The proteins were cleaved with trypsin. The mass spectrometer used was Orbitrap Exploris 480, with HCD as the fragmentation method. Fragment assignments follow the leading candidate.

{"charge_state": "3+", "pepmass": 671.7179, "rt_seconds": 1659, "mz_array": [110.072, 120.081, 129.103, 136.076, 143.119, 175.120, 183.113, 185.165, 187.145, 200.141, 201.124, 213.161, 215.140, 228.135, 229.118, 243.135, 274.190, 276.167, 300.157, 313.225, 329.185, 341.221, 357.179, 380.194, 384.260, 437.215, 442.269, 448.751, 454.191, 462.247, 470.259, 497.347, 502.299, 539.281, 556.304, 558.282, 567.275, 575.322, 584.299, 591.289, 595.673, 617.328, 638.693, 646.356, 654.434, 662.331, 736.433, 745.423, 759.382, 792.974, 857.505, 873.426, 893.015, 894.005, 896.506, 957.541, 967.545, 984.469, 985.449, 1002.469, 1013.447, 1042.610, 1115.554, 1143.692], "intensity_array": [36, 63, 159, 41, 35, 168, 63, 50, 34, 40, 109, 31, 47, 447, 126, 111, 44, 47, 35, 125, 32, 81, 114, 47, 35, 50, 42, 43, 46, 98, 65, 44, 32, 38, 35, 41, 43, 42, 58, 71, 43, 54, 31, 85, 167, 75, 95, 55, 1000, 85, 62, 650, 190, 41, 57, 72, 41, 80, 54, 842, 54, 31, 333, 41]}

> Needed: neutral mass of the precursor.
2012.132 Da. Working: subtract the proton mass 1.00728 from the m/z, then multiply by 3.

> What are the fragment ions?
175.120 -> y1 +R, 274.190 -> y2 +V, 502.299 -> y4 +VE, 617.328 -> y5 +D, 745.423 -> y6 +K, 1042.610 -> y9 +AIL, 1143.692 -> y10 +T, 736.433 -> y13²⁺ +AEK, 792.974 -> y14²⁺ +L, 857.505 -> y15²⁺ +E, 893.015 -> y16²⁺ +A, 957.541 -> y17²⁺ +E, 638.693 -> y17³⁺, 229.118 -> b2 +VE, 300.157 -> b3 +A, 243.135 -> y4-NH3²⁺, 201.124 -> a2

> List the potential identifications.
VEAELAEKTAILKDVEVR (very strong, 99%)
Likely also present: AGVIENPAEWTR (2+), giving 228.135 -> b3, 276.167 -> y2, 341.221 -> b4, 462.247 -> y3, 591.289 -> y4, 662.331 -> y5, 759.382 -> y6, 873.426 -> y7, 1002.469 -> y8, 1115.554 -> y9